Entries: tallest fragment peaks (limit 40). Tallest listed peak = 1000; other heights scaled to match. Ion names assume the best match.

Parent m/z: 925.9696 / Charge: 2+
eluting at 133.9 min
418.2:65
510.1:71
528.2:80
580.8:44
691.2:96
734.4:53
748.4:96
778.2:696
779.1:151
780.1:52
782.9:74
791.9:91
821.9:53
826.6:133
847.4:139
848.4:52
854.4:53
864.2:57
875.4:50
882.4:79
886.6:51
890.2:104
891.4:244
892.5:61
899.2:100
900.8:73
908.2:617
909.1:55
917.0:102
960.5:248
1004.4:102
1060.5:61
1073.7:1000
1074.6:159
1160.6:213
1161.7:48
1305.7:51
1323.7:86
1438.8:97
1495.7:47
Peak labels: 528.2 y5; 691.2 y6 +Y; 778.2 y7 +S; 891.4 y8 +L; 1004.4 y9 +L; 418.2 b1 +(tmtpro)-L; 734.4 b5; 847.4 b6 +L; 960.5 b7 +L; 1073.7 b8 +L; 1160.6 b9 +S; 1323.7 b10 +Y; 1438.8 b11 +D; 1495.7 b12 +G; 510.1 y5-H2O; 1305.7 b10-H2O; 917.0 parent-H2O++; 779.1 y7 isotope; 848.4 b6 isotope; 892.5 y8 isotope; 1074.6 b8 isotope; 1161.7 b9 isotope
Call: (tmtpro)-LSDGGLLLSYDGSSY 99%
Molecular formula: C76[13C]7H128N16[15N]2O29
Calculated monoisotopic mass: 1849.9270 Da
Share of listed intensity explained: 68%
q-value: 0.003
Species: Homo sapiens
Precursor neutral mass: 1849.925 Da

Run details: Taxon: Homo sapiens. Conditions of this sample: strain: HEK293; material: streptavidin pulldown of cell lysate; extract: biotinylated proteins (BASU proximity labelling, streptavidin enrichment); mixed conditions: ZIKV sfRNA-BoxB or control RNA motif, Zika virus or mock infection. Cleavage enzyme: trypsin. The fragmentation method was CID, and the measurements were made on Q Exactive HF. Low-resolution MS/MS; allow 0.5 m/z on fragment masses.